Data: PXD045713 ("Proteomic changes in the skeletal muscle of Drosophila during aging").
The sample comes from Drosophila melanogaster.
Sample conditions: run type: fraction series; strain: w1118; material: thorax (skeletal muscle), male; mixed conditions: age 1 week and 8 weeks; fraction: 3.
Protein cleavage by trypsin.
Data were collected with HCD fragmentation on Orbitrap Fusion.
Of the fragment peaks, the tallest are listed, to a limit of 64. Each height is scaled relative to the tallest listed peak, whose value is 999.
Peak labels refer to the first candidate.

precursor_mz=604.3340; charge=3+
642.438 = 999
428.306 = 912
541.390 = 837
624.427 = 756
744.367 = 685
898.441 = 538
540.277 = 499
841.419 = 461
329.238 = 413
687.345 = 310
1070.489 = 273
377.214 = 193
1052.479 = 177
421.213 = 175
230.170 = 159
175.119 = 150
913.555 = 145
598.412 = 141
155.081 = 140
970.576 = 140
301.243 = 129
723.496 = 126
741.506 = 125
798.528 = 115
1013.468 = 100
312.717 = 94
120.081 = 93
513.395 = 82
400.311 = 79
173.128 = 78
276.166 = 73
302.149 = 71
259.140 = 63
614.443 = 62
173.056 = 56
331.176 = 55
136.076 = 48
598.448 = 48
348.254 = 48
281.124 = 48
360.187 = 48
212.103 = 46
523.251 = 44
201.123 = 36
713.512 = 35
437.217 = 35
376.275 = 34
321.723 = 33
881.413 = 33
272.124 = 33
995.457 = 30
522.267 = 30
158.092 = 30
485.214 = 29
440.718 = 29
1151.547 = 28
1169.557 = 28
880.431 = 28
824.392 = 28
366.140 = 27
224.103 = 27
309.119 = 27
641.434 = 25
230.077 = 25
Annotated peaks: 175.119 is y1 +R, 276.166 is y2 +T, 377.214 is y3 +T, 540.277 is y4 +Y, 687.345 is y5 +F, 744.367 is y6 +G, 841.419 is y7 +P, 421.213 is y7(2+), 898.441 is y8 +G, 1013.468 is y9 +D, 1070.489 is y10 +G, 1169.557 is y11 +V, 329.238 is b1 +(tmt)-V, 428.306 is b2 +V, 541.390 is b3 +I, 642.438 is b4 +T, 741.506 is b5 +V, 798.528 is b6 +G, 913.555 is b7 +D, 970.576 is b8 +G, 158.092 is y1-NH3, 259.140 is y2-NH3, 360.187 is y3-NH3, 522.267 is y4-H2O, 523.251 is y4-NH3, 824.392 is y7-NH3, 880.431 is y8-H2O, 881.413 is y8-NH3, 440.718 is y8-H2O(2+), 995.457 is y9-H2O, 1052.479 is y10-H2O, 1151.547 is y11-H2O, 624.427 is b4-H2O, 723.496 is b5-H2O, 301.243 is a1, 400.311 is a2, 513.395 is a3, 614.443 is a4, 713.512 is a5, 155.081 is internal-GP, 173.056 is internal-GD, 173.128 is internal-TV-CO, 201.123 is internal-TV, 212.103 is internal-GPG, 230.077 is internal-GDG, 272.124 is internal-VGD, 302.149 is internal-PGF, 120.081 is Imm-F, 136.076 is Imm-Y, 230.170 is tag ion
First choice: (tmt)-VVITVGDGPGFYTTR (confidence 99%)
Modifications: a TMT 6/10/11-plex tag on the N-terminus
Formula: C80[13C]4H132N19[15N]O24
Calculated mass: 1809.9828 Da
Precursor mass error: -1.4 ppm
Share of listed intensity explained: 94%
Cleavages seen: 14 of 14
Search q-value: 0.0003
From protein: Trifunctional enzyme subunit alpha, mitochondrial (Mtpalpha, Q9V397)
Residues: 547-561
Neutral mass: 1809.980 Da
Order not shown by the fragments: none